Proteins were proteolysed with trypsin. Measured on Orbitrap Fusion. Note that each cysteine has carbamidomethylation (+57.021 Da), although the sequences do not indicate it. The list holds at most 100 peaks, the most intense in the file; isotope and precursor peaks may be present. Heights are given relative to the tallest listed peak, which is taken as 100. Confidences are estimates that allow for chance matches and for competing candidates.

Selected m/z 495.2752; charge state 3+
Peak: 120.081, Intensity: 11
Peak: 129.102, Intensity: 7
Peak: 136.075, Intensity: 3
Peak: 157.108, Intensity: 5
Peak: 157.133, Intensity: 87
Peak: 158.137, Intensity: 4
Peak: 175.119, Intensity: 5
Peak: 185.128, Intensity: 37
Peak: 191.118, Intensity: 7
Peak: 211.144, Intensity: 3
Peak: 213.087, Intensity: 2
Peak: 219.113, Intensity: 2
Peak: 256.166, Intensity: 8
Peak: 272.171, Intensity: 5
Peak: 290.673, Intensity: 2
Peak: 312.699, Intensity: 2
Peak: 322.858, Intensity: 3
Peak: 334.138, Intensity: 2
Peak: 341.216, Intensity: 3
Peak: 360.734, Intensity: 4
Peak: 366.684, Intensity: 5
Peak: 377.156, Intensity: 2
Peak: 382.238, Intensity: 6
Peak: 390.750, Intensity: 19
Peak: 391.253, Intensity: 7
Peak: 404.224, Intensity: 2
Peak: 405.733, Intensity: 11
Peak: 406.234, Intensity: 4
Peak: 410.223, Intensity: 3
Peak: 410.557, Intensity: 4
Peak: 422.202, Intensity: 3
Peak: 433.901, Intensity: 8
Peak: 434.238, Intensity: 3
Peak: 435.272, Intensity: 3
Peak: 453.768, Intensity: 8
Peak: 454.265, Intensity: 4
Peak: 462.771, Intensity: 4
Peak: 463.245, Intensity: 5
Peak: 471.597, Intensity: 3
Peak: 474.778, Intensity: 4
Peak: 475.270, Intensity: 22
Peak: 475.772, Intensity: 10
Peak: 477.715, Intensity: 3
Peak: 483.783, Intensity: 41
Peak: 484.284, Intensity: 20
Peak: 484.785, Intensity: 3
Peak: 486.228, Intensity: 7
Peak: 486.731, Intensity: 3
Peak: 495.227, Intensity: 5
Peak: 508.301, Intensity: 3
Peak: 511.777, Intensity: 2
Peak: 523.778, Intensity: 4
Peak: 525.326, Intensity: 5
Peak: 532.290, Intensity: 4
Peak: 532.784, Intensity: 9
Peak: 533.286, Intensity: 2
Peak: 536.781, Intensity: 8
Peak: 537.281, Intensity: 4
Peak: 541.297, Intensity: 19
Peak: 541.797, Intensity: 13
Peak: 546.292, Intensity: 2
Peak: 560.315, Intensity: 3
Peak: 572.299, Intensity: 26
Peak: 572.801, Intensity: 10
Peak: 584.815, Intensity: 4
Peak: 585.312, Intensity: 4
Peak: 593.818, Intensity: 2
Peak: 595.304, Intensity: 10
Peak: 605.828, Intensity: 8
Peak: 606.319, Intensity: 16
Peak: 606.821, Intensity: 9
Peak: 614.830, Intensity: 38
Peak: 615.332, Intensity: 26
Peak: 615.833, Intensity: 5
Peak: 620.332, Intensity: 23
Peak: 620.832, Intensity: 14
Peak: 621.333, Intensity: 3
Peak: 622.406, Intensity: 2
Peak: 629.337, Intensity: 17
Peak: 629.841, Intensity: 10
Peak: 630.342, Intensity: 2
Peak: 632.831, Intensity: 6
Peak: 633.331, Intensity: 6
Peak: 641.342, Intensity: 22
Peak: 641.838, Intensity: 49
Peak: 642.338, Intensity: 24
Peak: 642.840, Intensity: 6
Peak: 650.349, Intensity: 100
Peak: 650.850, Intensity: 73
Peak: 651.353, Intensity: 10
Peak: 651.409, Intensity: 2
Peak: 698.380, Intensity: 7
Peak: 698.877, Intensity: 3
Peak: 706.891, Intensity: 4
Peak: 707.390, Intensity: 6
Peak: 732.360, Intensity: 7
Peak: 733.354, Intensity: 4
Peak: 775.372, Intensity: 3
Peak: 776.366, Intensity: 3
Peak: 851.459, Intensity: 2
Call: ALAFN(deam)GEVRPRPR
Confidence: 0.99
Modified residues: deamidation on N5; Calculated mass: 1482.8055 Da; Error: -1.2 ppm; Cleavages seen: 10 of 12; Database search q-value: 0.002; Precursor neutral mass: 1482.804 Da
Peak assignments:
m/z 120.081: F immonium
m/z 157.108: y1-H2O
m/z 157.133: a2
m/z 158.137: a2 iso1
m/z 175.119: y1
m/z 185.128: b2
m/z 191.118: internal-AF-CO
m/z 219.113: internal-AF
m/z 256.166: b3
m/z 272.171: y2
m/z 334.138: internal-AFN(deam)
m/z 341.216: y5²⁺
m/z 382.238: y6-NH3²⁺
m/z 390.750: y6²⁺
m/z 391.253: y6²⁺ iso1
m/z 410.223: y10³⁺
m/z 410.557: y10³⁺ iso1
m/z 433.901: y11³⁺
m/z 434.238: y11³⁺ iso1
m/z 471.597: y12³⁺
m/z 474.778: y8-H2O²⁺
m/z 475.270: y8-NH3²⁺
m/z 475.772: y8-NH3²⁺ iso1
m/z 483.783: y8²⁺
m/z 484.284: y8²⁺ iso1
m/z 484.785: y8²⁺ iso2
m/z 508.301: y4-NH3
m/z 525.326: y4
m/z 532.290: y9-H2O²⁺
m/z 532.784: y9-NH3²⁺
m/z 533.286: y9-NH3²⁺ iso1
m/z 541.297: y9²⁺
m/z 541.797: y9²⁺ iso1
m/z 605.828: y10-H2O²⁺
m/z 606.319: y10-NH3²⁺
m/z 606.821: y10-NH3²⁺ iso1
m/z 614.830: y10²⁺
m/z 615.332: y10²⁺ iso1
m/z 615.833: y10²⁺ iso2
m/z 641.342: y11-H2O²⁺
m/z 641.838: y11-NH3²⁺
m/z 642.338: y11-NH3²⁺ iso1
m/z 642.840: y11-NH3²⁺ iso2
m/z 650.349: y11²⁺
m/z 650.850: y11²⁺ iso1
m/z 651.353: y11²⁺ iso2
m/z 698.380: y12-NH3²⁺
m/z 698.877: y12-NH3²⁺ iso1
m/z 706.891: y12²⁺